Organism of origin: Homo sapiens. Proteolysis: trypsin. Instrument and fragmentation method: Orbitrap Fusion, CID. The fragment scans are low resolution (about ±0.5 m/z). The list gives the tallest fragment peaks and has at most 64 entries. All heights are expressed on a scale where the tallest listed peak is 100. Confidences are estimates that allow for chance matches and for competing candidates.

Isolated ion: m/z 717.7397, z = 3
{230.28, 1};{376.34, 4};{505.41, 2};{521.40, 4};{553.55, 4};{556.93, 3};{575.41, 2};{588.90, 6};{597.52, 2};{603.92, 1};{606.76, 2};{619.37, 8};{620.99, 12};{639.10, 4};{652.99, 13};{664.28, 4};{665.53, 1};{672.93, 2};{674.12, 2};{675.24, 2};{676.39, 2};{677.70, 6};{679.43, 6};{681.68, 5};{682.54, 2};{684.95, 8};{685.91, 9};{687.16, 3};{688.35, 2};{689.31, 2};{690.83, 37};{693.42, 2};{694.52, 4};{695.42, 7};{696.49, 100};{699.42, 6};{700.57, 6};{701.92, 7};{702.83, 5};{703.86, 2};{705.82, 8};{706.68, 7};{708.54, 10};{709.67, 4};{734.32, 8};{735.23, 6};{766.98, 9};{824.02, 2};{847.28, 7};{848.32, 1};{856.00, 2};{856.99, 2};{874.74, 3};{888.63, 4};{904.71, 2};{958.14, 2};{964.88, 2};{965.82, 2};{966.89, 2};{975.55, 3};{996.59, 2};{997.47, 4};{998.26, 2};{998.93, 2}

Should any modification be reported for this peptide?
Yes, namely a TMT 6/10/11-plex tag on the N-terminus, a TMT 6/10/11-plex tag on K1, oxidation on M3 and a TMT 6/10/11-plex tag on K13.

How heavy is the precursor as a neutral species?
It comes to 2150.197 Da, via (m/z − 1.00728) × 3.

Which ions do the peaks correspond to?
y1 at 376.34, y3 at 619.37, y4 at 734.32, y6 at 975.55, y10(2+) at 674.12, b6(2+) at 553.55, b7(2+) at 588.90, b8(2+) at 652.99, b10(2+) at 766.98, b12(2+) at 888.63

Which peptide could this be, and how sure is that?
[TMT6plex]-K[TMT6plex]AM[Oxidation]VSNAQLDNEK[TMT6plex]
Conf.: almost certain
Alternatives: none close

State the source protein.
Leucine-rich repeat flightless-interacting protein 1 (LRRFIP1, Q32MZ4), residues 173 to 185 (other genes whose proteins hold it: 1).